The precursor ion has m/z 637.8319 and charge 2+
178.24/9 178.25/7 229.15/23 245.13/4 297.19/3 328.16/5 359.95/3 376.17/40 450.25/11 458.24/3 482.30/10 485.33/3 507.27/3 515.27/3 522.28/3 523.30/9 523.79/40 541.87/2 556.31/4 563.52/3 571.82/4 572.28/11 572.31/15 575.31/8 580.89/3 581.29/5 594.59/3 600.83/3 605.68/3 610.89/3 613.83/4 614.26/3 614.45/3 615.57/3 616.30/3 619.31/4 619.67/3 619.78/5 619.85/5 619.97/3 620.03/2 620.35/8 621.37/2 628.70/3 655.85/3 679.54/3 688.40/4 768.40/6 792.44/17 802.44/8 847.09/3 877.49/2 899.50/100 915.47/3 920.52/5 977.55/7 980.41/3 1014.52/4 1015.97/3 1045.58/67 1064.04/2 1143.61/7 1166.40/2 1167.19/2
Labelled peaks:
internal-PF 245.13
b3 376.17
y8++ 450.25
y9-NH3++ 515.27
y9++ 523.79
b10++ 572.28
y10++ 572.31
y5 575.31
y6 688.40
y7 802.44
y8 899.50
b9 1014.52
y10 1143.61
Candidate sequences:
1. MPFPNIRSAEL	very strong, 99%
Mods: none
Formula: C57H91N15O16S
Bond coverage: 8 of 10
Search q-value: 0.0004
Observed mass: 1273.649 Da

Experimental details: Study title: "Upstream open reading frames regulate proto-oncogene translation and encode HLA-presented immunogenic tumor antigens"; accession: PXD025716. The sample originates from Homo sapiens. No protease was added before measurement. Fragmentation used: CID.